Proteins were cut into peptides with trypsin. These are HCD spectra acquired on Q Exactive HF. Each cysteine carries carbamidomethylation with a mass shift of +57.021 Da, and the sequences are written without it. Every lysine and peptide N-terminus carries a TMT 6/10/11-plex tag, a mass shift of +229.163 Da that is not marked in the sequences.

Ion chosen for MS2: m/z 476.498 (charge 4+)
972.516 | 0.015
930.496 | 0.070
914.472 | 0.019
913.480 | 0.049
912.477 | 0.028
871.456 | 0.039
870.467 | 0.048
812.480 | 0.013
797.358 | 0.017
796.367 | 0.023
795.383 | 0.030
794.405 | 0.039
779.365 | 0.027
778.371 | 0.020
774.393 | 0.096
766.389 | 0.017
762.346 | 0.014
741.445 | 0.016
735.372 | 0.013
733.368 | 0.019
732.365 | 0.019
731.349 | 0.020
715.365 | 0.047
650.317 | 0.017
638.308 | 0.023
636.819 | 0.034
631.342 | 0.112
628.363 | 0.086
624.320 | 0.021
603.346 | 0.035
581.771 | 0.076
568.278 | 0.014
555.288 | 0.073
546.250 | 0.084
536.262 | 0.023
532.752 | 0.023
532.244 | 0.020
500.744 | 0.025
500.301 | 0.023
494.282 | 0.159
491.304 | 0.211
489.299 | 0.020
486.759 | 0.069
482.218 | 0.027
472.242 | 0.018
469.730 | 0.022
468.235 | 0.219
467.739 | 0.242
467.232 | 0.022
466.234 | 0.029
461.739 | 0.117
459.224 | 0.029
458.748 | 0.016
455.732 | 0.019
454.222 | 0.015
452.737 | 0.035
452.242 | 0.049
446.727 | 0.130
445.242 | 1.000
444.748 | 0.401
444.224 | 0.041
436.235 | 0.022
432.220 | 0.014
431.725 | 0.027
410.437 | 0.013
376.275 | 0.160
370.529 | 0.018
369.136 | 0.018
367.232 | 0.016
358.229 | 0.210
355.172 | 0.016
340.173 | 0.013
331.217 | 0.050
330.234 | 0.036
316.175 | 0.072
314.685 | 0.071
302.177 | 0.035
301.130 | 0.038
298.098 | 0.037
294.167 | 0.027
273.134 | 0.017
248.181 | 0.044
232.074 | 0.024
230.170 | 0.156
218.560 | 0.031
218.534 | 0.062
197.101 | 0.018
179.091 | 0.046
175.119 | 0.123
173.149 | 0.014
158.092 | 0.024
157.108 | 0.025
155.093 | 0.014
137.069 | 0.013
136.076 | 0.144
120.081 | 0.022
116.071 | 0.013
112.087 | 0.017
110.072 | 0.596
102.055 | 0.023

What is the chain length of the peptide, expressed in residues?
Number of residues: 11.

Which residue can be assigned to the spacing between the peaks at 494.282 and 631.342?
Gap: 137.060 | Match: histidine (H) | Residue mass: 137.059

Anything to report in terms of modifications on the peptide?
The answer is no.

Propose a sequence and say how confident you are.
TYHYHCALHDK
Reliability: 99%

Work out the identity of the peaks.
imm. H = 110.072, y2 = 491.304, y1 = 376.275, b2 = 494.282, intact tag = 230.170, imm. Y = 136.076, b3 = 631.342, y3 = 628.363, b6 2+ = 546.250, b7 2+ = 581.771, y7 2+ = 555.288, b3 2+ = 316.175, y3 2+ = 314.685, y6 2+ = 486.759, b1 = 331.217, b4 = 794.405, a3 = 603.346, y8 2+ = 636.819, b5 2+ = 466.234, internal HCAL = 482.218, b8 2+ = 638.308, y10-NH3 2+ = 778.371, precursor-NH3 4+ = 472.242, y7 3+ = 370.529, internal HCA = 369.136, y4 = 741.445, y6 = 972.516, y5 = 812.480

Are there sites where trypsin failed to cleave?
Zero.

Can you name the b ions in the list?
b1, b2, b3, b4, b5, b6, b7 and b8.

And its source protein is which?
PHD finger protein 6 (Phf6, A6KUK6), residues 102 to 112.